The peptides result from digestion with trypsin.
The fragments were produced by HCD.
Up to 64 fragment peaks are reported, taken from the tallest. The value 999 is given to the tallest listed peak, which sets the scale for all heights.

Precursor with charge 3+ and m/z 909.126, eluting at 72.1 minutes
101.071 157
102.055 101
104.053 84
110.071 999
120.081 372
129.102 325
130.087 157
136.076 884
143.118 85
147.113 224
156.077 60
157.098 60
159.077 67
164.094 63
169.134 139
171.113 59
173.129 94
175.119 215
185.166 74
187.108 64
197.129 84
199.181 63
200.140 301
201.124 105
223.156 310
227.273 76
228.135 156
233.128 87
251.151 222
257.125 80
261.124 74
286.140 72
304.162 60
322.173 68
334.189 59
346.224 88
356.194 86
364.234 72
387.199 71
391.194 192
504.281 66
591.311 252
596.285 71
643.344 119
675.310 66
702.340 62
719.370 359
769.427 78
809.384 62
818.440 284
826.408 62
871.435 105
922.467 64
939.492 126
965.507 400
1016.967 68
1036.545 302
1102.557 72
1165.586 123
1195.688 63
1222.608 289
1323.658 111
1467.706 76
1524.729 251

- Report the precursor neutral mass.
  2724.356 Da, i.e. (m/z − 1.00728) × 3.

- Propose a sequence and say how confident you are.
  NIQQGIDGLYVGGSTGEAFVQSLSER
ID confidence: good
Not ruled out: nothing close

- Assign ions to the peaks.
  175.119  y1
304.162  y2
391.194  y3
504.281  y4
591.311  y5
719.370  y6
818.440  y7
965.507  y8
1036.545  y9
1165.586  y10
1222.608  y11
1323.658  y12
1467.706  y14
1524.729  y15
228.135  b2
356.194  b3
826.408  b8
939.492  b9
1102.557  b10
702.340  y6-NH3
809.384  b8-NH3
922.467  b9-NH3
200.140  a2
129.102  internal-VG-CO
143.118  internal-GI-CO
157.098  internal-VG
159.077  internal-TG
171.113  internal-GI
173.129  internal-SL-CO
201.124  internal-SL
257.125  internal-QQ
286.140  internal-GID
101.071  Q immonium
102.055  E immonium
120.081  F immonium
136.076  Y immonium

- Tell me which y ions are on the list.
  y1, y2, y3, y4, y5, y6, y7, y8, y9, y10, y11, y12, y14 and y15.

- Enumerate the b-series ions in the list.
  b2, b3, b8, b9 and b10.

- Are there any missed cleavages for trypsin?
  Zero missed sites.

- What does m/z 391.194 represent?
  m/z 391.194 corresponds to y3, i.e. the last 3 residues (SER), charge 1+.